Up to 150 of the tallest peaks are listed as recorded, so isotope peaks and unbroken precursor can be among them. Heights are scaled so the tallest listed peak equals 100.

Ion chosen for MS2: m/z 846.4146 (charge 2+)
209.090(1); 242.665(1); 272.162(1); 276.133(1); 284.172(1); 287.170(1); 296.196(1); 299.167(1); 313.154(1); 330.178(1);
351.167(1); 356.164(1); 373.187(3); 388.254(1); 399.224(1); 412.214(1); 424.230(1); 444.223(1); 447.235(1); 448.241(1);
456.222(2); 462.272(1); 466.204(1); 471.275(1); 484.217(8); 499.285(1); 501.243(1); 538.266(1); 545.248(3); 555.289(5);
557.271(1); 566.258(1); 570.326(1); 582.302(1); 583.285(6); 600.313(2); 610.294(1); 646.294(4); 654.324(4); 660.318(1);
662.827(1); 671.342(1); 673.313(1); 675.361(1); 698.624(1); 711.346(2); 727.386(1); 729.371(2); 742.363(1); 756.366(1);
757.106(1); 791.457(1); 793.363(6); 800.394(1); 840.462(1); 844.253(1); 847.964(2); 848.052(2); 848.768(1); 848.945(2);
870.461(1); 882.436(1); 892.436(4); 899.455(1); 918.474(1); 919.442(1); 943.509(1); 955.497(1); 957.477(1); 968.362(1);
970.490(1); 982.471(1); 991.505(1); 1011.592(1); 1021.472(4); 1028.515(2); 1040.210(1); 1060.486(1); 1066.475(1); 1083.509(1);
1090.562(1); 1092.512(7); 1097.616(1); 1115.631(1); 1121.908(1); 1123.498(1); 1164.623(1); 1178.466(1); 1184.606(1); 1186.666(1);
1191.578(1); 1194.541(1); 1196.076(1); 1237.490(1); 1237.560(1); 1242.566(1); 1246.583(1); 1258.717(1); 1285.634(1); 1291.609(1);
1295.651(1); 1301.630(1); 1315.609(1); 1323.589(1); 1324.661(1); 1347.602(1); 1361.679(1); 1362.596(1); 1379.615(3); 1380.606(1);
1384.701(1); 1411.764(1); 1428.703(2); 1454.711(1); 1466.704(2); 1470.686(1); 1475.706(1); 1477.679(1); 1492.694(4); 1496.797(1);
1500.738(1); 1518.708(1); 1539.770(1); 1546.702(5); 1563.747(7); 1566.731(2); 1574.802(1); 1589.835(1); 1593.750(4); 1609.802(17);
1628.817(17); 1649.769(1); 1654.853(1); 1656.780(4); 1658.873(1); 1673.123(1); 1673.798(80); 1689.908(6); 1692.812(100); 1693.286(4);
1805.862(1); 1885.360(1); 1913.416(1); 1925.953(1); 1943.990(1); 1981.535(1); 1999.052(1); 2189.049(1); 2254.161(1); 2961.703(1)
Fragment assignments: 209.090 -> b(2)-NH3, 287.170 -> y(3)-CH4SO, 351.167 -> y(3), 356.164 -> b(3)-NH3, 373.187 -> b(3), 399.224 -> VAEV internal, 424.230 -> y(4)-CH4SO, 484.217 -> b(4)-NH3, 501.243 -> b(4), 545.248 -> y(5), 582.302 -> b(5)-H2O, 583.285 -> b(5)-NH3, 600.313 -> b(5), 646.294 -> y(6), 654.324 -> b(6)-NH3, 660.318 -> y(12) 2+, 671.342 -> b(6), 793.363 -> y(7), 800.394 -> b(7), 882.436 -> b(8)-NH3, 892.436 -> y(8), 899.455 -> b(8), 957.477 -> y(9)-CH4SO, 1021.472 -> y(9), 1028.515 -> b(9)-H2O, 1092.512 -> y(10), 1191.578 -> y(11), 1301.630 -> y(12)-H2O, 1466.704 -> y(13), 1470.686 -> b(13)-H2O, 1563.747 -> y(14)
Peptide: QPFQVAEVFTGHM[Oxidation]GK
Est. probability: 99%
Alternative assignments: none
Modifications: oxidation on M13; Formula: C76H114N20O22S; Error: +0.5 ppm; Explained intensity: 19%; Bonds covered: 11 of 14; Source protein: ATP synthase F(1) complex catalytic subunit beta, mitochondrial (Atp5f1b, P56480); Position in protein: 466-480; Species: Mus musculus; Neutral mass: 1690.815 Da; Order not shown by the fragments: G11-H12, M13-K15

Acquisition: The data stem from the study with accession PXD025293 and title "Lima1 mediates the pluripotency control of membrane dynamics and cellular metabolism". Sample source (organism): Mus musculus. Proteins were proteolysed with trypsin. Data acquired on timsTOF Pro. Charge deconvolution was applied to those fragments whose charge was readable.